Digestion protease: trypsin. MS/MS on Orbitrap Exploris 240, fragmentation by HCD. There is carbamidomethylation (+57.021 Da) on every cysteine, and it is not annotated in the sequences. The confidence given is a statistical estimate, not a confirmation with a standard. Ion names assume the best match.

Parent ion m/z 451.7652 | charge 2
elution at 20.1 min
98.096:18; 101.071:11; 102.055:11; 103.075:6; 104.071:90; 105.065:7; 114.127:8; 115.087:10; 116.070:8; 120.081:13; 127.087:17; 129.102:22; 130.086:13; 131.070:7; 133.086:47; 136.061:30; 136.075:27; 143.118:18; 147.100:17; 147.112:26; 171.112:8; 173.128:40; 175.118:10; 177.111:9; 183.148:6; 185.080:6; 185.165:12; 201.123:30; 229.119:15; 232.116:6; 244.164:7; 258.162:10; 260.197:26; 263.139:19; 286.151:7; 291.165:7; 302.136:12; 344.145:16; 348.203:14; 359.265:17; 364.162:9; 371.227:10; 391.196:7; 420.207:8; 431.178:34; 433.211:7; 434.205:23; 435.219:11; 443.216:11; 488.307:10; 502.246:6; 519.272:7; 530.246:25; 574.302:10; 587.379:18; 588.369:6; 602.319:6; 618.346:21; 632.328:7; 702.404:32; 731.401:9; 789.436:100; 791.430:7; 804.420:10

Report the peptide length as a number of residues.
8 residues long.

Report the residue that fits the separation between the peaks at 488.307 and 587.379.
Delta = 99.072; match: valine (V) (residue mass 99.068).

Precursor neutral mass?
The value is 901.516 Da, the product of (m/z − 1.00728) and 2.

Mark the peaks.
| m/z | ion |
|---|---|
| 102.055 | E immonium |
| 129.102 | y1-H2O |
| 130.086 | y1-NH3 |
| 147.112 | y1 |
| 173.128 | a2 |
| 201.123 | b2 |
| 260.197 | y2 |
| 302.136 | internal SDV |
| 344.145 | internal DVE |
| 359.265 | y3 |
| 431.178 | internal SDVE |
| 443.216 | internal DVEV |
| 488.307 | y4 |
| 587.379 | y5 |
| 702.404 | y6 |
| 789.436 | y7 |

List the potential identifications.
ISDVEVLK
Reliability: very strong